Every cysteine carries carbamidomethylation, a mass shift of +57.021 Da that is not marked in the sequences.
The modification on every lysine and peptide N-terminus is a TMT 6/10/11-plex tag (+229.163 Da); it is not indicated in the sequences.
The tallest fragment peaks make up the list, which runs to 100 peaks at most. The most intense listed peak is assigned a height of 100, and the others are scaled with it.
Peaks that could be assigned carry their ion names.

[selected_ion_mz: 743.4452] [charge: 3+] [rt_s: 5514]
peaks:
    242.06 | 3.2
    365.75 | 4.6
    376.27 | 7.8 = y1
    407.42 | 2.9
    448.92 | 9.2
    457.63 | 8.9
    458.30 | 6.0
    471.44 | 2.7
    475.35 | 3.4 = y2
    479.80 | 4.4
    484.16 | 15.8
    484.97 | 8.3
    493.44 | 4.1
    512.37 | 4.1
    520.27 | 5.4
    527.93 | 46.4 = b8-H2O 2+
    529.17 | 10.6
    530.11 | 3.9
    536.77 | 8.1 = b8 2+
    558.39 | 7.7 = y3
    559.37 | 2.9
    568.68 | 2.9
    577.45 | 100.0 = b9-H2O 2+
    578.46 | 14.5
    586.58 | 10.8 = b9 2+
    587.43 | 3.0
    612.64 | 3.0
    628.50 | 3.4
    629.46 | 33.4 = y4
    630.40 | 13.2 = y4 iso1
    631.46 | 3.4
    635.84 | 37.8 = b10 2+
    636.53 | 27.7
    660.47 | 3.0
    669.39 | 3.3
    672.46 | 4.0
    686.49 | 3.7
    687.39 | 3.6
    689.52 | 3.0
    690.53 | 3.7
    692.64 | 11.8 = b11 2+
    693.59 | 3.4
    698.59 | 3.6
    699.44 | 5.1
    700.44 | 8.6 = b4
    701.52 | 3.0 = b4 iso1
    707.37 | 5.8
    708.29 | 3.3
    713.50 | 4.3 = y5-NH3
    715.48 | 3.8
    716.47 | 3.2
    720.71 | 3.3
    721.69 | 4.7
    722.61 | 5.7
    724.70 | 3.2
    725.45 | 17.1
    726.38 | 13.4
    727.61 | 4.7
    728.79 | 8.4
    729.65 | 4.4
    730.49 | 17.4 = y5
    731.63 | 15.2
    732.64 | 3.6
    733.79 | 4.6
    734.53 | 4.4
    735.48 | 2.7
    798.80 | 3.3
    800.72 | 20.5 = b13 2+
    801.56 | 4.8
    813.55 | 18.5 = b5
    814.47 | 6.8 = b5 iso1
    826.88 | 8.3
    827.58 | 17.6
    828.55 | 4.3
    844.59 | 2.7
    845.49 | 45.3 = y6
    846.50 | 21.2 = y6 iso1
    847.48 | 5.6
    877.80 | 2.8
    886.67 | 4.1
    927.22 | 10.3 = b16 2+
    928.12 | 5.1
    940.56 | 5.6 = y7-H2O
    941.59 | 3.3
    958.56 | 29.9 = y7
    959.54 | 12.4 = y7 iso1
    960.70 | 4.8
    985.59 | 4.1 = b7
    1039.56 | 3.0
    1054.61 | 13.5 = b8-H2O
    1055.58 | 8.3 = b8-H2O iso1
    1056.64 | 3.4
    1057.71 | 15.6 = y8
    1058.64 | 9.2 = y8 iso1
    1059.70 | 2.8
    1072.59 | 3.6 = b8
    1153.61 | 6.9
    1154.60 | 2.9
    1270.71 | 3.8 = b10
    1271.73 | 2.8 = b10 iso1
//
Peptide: EVEIITASVVLDTAT(-18.01)VK
Probability correct: 0.75
Other possibilities: EVEIITASVVLDT(-18.01)ATVK [0.10]
The site of the modification is ambiguous.

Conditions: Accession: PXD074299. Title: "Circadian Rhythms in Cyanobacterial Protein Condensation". Material from Synechococcus elongatus PCC 7942 = FACHB-805 was analysed. The sample: strain: PCC 7942; time: dawn; extract: soluble supernatant fraction. Digested with trypsin. Fragmentation was carried out by CID, with Orbitrap Fusion Lumos as the instrument. MS2 resolution: low (0.5 m/z tolerance).